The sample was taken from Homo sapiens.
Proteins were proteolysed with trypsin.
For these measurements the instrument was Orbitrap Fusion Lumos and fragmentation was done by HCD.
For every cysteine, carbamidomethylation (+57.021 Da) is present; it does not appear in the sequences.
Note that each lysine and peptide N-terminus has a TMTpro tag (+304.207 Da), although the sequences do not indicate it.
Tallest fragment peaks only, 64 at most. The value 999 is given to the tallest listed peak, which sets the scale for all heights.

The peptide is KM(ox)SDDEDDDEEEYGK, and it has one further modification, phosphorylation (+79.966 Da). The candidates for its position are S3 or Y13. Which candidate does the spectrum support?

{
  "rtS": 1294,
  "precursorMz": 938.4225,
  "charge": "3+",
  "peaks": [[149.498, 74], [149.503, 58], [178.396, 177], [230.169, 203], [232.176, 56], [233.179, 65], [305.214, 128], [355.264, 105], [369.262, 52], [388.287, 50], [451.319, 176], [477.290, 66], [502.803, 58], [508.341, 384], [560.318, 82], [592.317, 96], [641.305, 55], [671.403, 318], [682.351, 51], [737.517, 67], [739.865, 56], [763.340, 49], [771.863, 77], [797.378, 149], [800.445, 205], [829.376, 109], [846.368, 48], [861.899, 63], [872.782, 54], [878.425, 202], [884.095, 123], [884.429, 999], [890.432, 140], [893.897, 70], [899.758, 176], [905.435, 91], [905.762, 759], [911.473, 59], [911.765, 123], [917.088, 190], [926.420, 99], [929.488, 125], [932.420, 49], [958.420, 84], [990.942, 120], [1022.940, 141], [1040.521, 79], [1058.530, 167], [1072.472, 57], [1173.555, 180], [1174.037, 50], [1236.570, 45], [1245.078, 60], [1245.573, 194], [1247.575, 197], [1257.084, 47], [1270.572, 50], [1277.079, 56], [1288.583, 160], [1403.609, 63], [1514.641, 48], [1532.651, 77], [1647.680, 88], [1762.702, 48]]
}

Looking at y3 at 671.403, y4 at 800.445 and y7 at 1173.555, the match is with S3, not with Y13. The modification is located at S3, i.e. KM(ox)S(ph)DDEDDDEEEYGK.

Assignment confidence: 99%
Fragment annotation:
mz,ion
305.214,tag ion
369.262,b1++
451.319,y1
477.290,b3-H3PO4++
508.341,y2
592.317,b5-H3PO4++
641.305,b5++
671.403,y3
737.517,b1
763.340,b7++
771.863,b8-H3PO4++
800.445,y4
829.376,b9-H3PO4++
893.897,b10-H3PO4++
905.762,p-H3PO4+++
911.473,y5-H2O
917.088,p-CH4SO+++
929.488,y5
932.420,p-H2O+++
958.420,b11-H3PO4++
1022.940,b12-H3PO4++
1040.521,y6-H2O
1058.530,y6
1173.555,y7
1270.572,y8-H2O
1288.583,y8
1403.609,y9
1514.641,y10-H2O
1532.651,y10
1647.680,y11
1762.702,y12